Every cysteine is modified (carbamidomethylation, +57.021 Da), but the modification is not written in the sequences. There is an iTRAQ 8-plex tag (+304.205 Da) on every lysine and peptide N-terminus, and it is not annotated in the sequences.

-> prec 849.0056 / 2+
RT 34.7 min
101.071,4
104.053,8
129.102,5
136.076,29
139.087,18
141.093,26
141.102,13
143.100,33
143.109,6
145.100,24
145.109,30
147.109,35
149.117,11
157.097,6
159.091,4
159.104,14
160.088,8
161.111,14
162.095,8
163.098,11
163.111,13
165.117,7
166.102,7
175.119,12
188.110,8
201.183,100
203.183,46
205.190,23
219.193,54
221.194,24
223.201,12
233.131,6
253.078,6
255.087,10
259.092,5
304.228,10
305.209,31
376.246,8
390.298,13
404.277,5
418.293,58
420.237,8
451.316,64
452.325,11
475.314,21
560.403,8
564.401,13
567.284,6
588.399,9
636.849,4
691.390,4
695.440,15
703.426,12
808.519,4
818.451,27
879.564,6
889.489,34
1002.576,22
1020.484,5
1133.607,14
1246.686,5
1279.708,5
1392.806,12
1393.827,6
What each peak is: 104.053 is immonium M, 305.209 is cleaved tag, 390.298 is a1, 418.293 is b1, 451.316 is y1, 475.314 is b2, 560.403 is a3, 564.401 is y2, 588.399 is b3, 695.440 is y3, 703.426 is b4, 808.519 is y4, 818.451 is b5, 879.564 is y5, 889.489 is b6, 1002.576 is b7, 1133.607 is b8, 1246.686 is b9, 1279.708 is y9
Sequence: LGLDDAIMIK [almost certain, 99%]
Modifications: only the fixed ones | Calculated mass: 1696.0055 Da | Error: -5.2 ppm | Bonds covered: 9 of 9 | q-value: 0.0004 | Protein match: Probable nicotinate-nucleotide pyrophosphorylase [carboxylating] (nadC, B0JWJ7) | Residues: 158-167 | Taxon: Microcystis aeruginosa | Neutral mass: 1695.997 Da | Residues whose order the peaks leave open: none

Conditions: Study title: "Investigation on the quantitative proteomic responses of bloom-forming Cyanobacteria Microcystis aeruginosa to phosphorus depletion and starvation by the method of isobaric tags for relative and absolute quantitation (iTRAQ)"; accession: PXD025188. Sample from Microcystis aeruginosa. Conditions of this sample: strain: FACHB-905; material: cells; medium: BG-11 with varied phosphorus; time: 7 days; mixed conditions: phosphorus 5.4 mg/L (2 replicates), 0.054 mg/L (3 replicates), 0 mg/L (3 replicates); fraction: SCX fraction 5. Digestion: trypsin. Spectra from Q Exactive HF, fragmentation method HCD.